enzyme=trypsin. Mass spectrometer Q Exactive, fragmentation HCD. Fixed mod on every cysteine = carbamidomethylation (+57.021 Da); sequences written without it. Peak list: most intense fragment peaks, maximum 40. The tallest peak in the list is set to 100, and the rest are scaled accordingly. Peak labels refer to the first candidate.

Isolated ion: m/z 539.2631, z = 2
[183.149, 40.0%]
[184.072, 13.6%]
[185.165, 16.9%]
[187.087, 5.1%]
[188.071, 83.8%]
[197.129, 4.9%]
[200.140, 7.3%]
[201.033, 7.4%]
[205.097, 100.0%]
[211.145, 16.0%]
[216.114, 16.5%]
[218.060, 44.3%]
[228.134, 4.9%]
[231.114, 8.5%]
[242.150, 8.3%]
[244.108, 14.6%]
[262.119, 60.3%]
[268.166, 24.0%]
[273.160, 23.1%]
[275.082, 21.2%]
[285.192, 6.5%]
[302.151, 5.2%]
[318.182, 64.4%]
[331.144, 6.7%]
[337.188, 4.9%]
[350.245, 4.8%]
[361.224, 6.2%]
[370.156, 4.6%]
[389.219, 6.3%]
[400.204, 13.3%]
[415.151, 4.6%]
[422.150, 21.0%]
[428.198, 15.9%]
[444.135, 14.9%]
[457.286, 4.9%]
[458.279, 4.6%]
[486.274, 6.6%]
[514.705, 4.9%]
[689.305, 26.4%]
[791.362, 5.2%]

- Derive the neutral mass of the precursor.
  Evaluating 2 × (m/z − 1.00728) gives 1076.512 Da.

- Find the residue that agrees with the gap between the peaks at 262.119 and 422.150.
  The separation is 160.031, consistent with cysteine (C) with carbamidomethylation at residue mass 160.031.

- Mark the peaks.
  205.097 is b2 | 318.182 is b3 | 262.119 is y2 | 689.305 is y6 | 268.166 is PLG internal | 275.082 is GCG internal | 422.150 is y3 | 428.198 is PLGC internal | 244.108 is y2-H2O | 242.150 is GLA internal | 331.144 is LGC internal | 486.274 is b5 | 389.219 is b4 | 361.224 is a4 | 187.087 is b2-H2O | 458.279 is a5

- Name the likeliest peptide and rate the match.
  FGLAPLGCGW (99%)

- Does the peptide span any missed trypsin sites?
  There are none.